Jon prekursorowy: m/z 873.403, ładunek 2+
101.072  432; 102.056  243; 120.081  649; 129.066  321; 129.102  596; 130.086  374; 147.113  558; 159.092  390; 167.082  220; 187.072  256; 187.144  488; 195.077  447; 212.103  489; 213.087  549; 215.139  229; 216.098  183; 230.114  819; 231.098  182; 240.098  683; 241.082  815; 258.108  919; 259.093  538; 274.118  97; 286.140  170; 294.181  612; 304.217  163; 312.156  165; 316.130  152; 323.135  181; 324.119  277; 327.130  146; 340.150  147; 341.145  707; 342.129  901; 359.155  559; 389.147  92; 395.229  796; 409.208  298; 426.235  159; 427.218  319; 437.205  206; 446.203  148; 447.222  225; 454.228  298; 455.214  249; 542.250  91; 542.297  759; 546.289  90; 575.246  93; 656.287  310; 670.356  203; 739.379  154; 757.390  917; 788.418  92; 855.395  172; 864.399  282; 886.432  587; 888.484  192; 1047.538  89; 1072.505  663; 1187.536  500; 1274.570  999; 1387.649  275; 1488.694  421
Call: QETLSDWESQFTFK
Confidence: 99%
Intensity explained: 77% | Bonds covered: 12 of 13 | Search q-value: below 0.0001 | Taxon: Homo sapiens | Cleavage: one end was not made by the enzyme | Order not fixed by the main ion series: Q1-E2
Fragment ions:
* 101.07 = a1+
* 102.06 = immonium E
* 120.08 = immonium F
* 129.10 = y1-H2O+
* 130.09 = y1-NH3+
* 147.11 = y1+
* 159.09 = immonium W
* 187.14 = int. TL-CO
* 213.09 = int. ET-H2O
* 215.14 = int. TL
* 216.10 = int. SQ
* 230.11 = a2+
* 231.10 = int. ET
* 240.10 = b2-H2O+
* 241.08 = b2-NH3+
* 258.11 = b2+
* 294.18 = y2+
* 316.13 = int. WE
* 341.15 = b3-H2O+
* 342.13 = b3-NH3+
* 359.16 = b3+
* 389.15 = int. SDW
* 395.23 = y3+
* 454.23 = b4-H2O+
* 455.21 = b4-NH3+
* 542.25 = b5-NH3+
* 542.30 = y4+
* 656.29 = b6-H2O+
* 670.36 = y5+
* 739.38 = y6-H2O+
* 757.39 = y6+
* 864.40 = parent-H2O++
* 886.43 = y7+
* 1072.51 = y8+
* 1187.54 = y9+
* 1274.57 = y10+
* 1387.65 = y11+
* 1488.69 = y12+

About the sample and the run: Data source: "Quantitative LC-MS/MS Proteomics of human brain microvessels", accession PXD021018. Derived from Homo sapiens. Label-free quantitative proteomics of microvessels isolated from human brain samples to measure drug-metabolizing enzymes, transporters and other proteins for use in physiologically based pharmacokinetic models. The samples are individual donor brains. The sample: material: brain microvessels; extract: tryptic peptides (FASP). Cleaved with trypsin. The instrument in this experiment was Q Exactive HF; ions were fragmented by HCD.